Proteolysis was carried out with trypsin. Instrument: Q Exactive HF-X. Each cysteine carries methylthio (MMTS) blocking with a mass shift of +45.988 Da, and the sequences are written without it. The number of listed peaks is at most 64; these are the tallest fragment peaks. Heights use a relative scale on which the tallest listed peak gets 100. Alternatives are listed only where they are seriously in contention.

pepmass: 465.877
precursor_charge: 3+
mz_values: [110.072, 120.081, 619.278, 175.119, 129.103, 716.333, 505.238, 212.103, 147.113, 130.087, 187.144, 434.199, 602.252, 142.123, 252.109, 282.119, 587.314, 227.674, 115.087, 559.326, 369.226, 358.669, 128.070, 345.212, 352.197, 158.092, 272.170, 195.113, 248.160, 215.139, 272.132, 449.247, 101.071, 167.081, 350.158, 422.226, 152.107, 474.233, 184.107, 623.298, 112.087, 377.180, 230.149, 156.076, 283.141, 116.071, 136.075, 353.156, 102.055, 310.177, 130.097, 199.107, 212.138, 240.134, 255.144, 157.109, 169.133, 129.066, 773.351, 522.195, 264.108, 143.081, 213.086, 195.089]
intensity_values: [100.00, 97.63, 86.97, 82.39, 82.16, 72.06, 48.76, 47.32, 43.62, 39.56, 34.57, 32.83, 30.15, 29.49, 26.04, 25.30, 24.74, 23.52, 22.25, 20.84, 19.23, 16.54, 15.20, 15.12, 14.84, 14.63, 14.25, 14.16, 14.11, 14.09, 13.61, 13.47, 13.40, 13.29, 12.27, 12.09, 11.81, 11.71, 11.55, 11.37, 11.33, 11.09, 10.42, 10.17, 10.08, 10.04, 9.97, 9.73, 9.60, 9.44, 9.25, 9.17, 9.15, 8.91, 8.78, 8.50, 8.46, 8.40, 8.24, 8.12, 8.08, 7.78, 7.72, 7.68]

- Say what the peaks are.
  imm H 110.072
imm F 120.081
y1-H2O+ 129.103
y1+ 147.113
y1-NH3+ 130.087
y8-H2O++ 434.199
b2+ 252.109
y2+ 248.160
y4+ 422.226
y6+ 623.298
y2-H2O+ 230.149
y2-NH3++ 116.071
b3+ 353.156

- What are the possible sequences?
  {"HNTGTDFSNSSTK": "secure"}